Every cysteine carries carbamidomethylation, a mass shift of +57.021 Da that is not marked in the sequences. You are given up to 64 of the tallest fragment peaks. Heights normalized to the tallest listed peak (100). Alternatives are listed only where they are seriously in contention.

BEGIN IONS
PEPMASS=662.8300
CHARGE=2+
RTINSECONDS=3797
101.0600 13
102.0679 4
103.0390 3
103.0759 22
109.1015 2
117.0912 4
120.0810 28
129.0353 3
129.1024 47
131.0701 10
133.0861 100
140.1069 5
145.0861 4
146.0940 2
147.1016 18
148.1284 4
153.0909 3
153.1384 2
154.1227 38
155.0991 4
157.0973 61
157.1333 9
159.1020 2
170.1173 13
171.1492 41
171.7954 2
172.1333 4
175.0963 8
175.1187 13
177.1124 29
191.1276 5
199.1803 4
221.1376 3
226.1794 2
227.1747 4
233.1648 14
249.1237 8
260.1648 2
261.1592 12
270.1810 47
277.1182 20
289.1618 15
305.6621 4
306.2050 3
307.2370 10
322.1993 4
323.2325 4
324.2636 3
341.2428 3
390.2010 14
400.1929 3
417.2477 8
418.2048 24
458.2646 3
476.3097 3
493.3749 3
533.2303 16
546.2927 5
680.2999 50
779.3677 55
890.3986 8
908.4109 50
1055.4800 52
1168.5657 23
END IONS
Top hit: [Carbamyl]-ILFEVFDENR [45%]; else [Carbamyl]-LLFEVFDENR [45%]
Mass alone cannot separate the I and L versions.
Ion assignments for the leading candidate:
m/z 120.0810: immonium F
m/z 129.1024: a1
m/z 157.0973: b1
m/z 175.1187: y1
m/z 233.1648: internal-LF-CO
m/z 249.1237: internal-FE-CO
m/z 261.1592: internal-LF
m/z 270.1810: b2
m/z 277.1182: internal-FE
m/z 289.1618: y2
m/z 390.2010: internal-LFE
m/z 400.1929: y3-H2O
m/z 417.2477: b3
m/z 418.2048: y3
m/z 533.2303: y4
m/z 546.2927: b4
m/z 680.2999: y5
m/z 779.3677: y6
m/z 890.3986: y7-H2O
m/z 908.4109: y7
m/z 1055.4800: y8
m/z 1168.5657: y9

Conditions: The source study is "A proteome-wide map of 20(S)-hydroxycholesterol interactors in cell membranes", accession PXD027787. organism=Mus musculus. The peptides result from digestion with trypsin. Fragmentation by HCD.